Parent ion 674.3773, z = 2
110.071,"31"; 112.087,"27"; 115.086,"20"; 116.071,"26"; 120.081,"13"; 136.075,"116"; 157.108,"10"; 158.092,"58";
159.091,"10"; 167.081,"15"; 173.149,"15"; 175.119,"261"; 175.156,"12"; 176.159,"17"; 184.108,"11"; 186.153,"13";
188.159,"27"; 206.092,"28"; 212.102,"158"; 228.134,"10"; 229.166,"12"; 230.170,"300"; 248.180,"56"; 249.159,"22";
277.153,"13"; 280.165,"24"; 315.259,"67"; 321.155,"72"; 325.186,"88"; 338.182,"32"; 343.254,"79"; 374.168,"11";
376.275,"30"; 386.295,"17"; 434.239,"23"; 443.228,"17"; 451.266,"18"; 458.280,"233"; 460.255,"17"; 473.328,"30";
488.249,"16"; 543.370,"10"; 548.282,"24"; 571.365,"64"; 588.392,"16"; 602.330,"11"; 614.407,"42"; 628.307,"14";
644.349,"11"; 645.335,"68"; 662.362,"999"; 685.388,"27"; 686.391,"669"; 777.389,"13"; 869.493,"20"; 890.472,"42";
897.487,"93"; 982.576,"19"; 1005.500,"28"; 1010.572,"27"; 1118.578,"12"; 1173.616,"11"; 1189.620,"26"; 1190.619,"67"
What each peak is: [(175.119, "y1 +R"), (338.182, "y2 +Y"), (451.266, "y3 +L"), (662.362, "y5 +PN"), (777.389, "y6 +D"), (890.472, "y7 +L"), (1005.500, "y8 +D"), (343.254, "b1 +(tmt)-L"), (458.280, "b2 +D"), (571.365, "b3 +L"), (686.391, "b4 +D"), (897.487, "b6 +PN"), (1010.572, "b7 +L"), (157.108, "y1-H2O"), (158.092, "y1-NH3"), (321.155, "y2-NH3"), (434.239, "y3-NH3"), (548.282, "y4-NH3"), (645.335, "y5-NH3"), (315.259, "a1"), (543.370, "a3"), (869.493, "a6"), (982.576, "a7"), (184.108, "int. PN-CO"), (212.102, "int. PN"), (228.134, "int. NL"), (249.159, "int. LY-CO"), (277.153, "int. LY"), (325.186, "int. PNL"), (488.249, "int. PNLY"), (112.087, "imm(R-NH3)"), (136.075, "imm(Y)"), (230.170, "tag ion")]
What it could be:
* (tmt)-LDLDPNLYR (secure)
Calculated mass: 1346.7397 Da | Bond coverage: 7 of 8 | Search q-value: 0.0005 | Precursor neutral mass: 1346.740 Da | Order not fixed by the main ion series: P5-N6

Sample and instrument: The origin of the sample is Oreochromis niloticus niloticus. Protease for the digest: trypsin. Which instrument and fragmentation? Q Exactive and HCD.